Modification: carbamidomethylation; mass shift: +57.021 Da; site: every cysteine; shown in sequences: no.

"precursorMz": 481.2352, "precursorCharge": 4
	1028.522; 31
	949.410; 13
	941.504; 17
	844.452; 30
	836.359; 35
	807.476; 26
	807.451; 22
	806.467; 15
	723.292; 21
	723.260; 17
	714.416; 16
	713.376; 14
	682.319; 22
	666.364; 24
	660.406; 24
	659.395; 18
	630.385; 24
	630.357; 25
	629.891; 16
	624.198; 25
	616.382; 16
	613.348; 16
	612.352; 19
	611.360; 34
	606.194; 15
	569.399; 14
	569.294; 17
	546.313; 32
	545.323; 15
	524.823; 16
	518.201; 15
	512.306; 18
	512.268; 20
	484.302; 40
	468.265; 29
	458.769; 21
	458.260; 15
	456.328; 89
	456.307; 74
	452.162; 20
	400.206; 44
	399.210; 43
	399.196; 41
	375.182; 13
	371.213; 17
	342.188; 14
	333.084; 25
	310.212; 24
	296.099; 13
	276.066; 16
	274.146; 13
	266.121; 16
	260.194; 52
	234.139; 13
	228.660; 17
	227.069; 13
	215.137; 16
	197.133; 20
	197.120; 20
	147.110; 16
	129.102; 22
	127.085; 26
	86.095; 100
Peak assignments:
  86.10 immonium L/I
  129.10 y1-H2O
  147.11 y1
  228.66 y4²⁺
  260.19 y2
  333.08 b3
  456.31 y4
  569.40 y5
  606.19 b5-H2O
  624.20 b5
  723.26 b6
  836.36 b7
  844.45 y7
Suggested sequence: GDCYQVLIEDCIPVLK
Confidence: very strong, 99%
Modifications: only the fixed ones
Elemental formula: C84H136N20O27S2
Matched intensity: 28%

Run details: Sample organism: Homo sapiens. Sample details: strain: 201B7 induced pluripotent stem cell line (passage 32); material: cell lysate tryptic digest. Proteins were digested with trypsin. Spectra from TripleTOF 5600.